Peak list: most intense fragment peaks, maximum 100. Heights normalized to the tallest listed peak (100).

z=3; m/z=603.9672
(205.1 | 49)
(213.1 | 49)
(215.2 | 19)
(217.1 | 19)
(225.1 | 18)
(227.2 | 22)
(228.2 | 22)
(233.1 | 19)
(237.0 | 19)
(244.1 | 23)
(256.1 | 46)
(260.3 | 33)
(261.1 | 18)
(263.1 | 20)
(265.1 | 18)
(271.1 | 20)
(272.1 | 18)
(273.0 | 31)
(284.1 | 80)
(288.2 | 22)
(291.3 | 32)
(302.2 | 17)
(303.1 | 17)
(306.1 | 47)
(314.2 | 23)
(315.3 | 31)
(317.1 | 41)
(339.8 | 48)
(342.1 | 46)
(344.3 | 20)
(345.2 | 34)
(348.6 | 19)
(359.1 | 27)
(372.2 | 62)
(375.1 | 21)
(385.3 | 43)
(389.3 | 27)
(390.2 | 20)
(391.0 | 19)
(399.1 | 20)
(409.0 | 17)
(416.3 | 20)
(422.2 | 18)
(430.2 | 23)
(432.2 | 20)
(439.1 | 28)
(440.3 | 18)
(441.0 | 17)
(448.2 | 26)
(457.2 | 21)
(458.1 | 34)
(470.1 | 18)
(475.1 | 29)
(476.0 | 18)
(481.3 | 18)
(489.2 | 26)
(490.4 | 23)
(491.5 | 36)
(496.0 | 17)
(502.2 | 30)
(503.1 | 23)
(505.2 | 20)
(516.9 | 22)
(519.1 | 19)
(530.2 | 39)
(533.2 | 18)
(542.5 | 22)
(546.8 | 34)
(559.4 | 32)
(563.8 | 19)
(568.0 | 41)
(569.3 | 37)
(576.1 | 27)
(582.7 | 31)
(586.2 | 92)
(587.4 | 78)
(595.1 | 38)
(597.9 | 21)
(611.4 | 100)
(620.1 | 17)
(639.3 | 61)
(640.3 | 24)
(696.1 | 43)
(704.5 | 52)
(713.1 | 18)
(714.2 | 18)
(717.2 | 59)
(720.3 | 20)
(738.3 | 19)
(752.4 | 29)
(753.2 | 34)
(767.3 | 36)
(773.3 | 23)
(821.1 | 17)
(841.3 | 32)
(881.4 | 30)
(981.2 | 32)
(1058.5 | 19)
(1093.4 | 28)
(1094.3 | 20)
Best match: KGFTPWPDELAETYR (prob. 0.99)
Molecular formula: C84H120N20O25; Intensity explained: 18%; Bond coverage: 7 of 14; Protein: 2,3-dihydroxybenzoate-AMP ligase (dhbE, P40871); Species: Bacillus subtilis; Cleavage: one end was not made by the enzyme; Order not fixed by the main ion series: G2-W6, P7-D8, T13-R15
Interpreted peaks: 586.2 -> b10++, 639.3 -> y5, 717.2 -> b6, 568.0 -> y4, 530.2 -> b9++, 841.3 -> y14++, 881.4 -> y7, 752.4 -> y6, 439.1 -> y3, 1093.4 -> y9, 359.1 -> b6++, 597.9 -> precursor-H2O+++, 1094.3 -> y9 isotope, 441.0 -> y7++

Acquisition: Sampled organism(s): Bacillus subtilis subsp. subtilis NCIB 3610 = ATCC 6051 = DSM 10. Conditions of this sample: strain: NCIB 3610; material: pellicle biofilm cells; time: 32 h. The protease here was trypsin. Fragmentation used: HCD. Fragment m/z values are accurate only to about 0.5.